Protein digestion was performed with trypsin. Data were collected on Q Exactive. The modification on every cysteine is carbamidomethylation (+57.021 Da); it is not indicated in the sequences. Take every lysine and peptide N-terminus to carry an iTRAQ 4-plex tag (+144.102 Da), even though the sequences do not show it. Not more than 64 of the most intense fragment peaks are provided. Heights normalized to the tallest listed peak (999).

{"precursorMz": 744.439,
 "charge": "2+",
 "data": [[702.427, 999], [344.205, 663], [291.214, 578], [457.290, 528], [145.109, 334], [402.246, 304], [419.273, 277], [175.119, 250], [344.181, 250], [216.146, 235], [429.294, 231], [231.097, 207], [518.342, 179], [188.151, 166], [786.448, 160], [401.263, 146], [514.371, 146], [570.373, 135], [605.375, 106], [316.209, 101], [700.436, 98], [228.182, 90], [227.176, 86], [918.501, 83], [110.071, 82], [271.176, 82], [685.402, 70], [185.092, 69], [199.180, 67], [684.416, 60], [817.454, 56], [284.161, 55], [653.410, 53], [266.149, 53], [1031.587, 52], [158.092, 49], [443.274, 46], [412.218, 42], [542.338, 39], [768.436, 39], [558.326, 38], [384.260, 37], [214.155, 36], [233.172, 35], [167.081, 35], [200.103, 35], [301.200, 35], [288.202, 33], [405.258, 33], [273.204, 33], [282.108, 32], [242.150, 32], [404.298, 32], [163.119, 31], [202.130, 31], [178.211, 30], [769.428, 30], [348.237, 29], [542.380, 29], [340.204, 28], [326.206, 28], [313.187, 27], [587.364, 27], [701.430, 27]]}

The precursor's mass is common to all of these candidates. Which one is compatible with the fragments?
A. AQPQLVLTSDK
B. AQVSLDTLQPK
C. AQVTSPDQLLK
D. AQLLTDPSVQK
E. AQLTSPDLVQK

Answer: D

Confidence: 99%
Peak labels: 291.21 is y1 | 419.27 is y2 | 518.34 is y3 | 605.38 is y4 | 702.43 is y5 | 817.45 is y6 | 918.50 is y7 | 1031.59 is y8 | 216.15 is b1 | 344.21 is b2 | 457.29 is b3 | 570.37 is b4 | 786.45 is b6 | 273.20 is y1-H2O | 401.26 is y2-H2O | 402.25 is y2-NH3 | 587.36 is y4-H2O | 684.42 is y5-H2O | 685.40 is y5-NH3 | 653.41 is b5-H2O | 768.44 is b6-H2O | 769.43 is b6-NH3 | 188.15 is a1 | 316.21 is a2 | 429.29 is a3 | 542.38 is a4 | 167.08 is int. PS-H2O | 185.09 is int. PS | 199.18 is int. LL-CO | 214.16 is int. QL-CO | 227.18 is int. LL | 242.15 is int. QL | 266.15 is int. PSV-H2O | 284.16 is int. PSV | 412.22 is int. PSVQ | 145.11 is intact tag